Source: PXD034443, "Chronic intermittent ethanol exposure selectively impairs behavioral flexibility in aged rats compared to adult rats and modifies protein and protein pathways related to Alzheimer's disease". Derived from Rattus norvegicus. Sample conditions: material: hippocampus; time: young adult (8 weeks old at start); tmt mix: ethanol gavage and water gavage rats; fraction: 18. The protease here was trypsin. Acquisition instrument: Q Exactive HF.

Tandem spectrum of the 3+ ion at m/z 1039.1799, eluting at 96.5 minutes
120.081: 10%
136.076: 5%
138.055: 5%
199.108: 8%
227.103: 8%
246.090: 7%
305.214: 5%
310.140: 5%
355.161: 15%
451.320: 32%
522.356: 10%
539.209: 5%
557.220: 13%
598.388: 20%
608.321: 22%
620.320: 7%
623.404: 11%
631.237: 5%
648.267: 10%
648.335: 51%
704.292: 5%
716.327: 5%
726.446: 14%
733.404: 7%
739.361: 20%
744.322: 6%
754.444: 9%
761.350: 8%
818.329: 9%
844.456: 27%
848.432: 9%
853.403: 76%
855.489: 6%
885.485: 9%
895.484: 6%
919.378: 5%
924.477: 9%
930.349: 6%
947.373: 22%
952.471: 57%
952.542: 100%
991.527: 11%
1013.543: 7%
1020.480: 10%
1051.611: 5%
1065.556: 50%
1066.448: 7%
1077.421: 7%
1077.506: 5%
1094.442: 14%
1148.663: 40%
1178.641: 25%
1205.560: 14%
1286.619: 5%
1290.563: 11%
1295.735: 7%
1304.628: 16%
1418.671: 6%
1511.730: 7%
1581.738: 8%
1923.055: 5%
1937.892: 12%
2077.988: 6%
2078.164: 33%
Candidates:
1) SSEMNVLIPTEGGDFNEFPVPEQFK(+304.21) [good]
Modifications: a TMTpro tag on K25
Explained intensity: 30%
Backbone bonds with an ion: 10 of 24
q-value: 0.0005
Species: Rattus norvegicus
Fragment matches:
* 120.08 = Imm-F
* 305.21 = tag ion
* 355.16 = int. PEQ
* 451.32 = y1
* 557.22 = int. PTEGGD
* 598.39 = y2
* 631.24 = b6-NH3
* 648.27 = b6
* 726.45 = y3
* 744.32 = b7-NH3
* 761.35 = b7
* 855.49 = y4
* 952.54 = y5
* 1051.61 = y6
* 1148.66 = y7
* 1295.74 = y8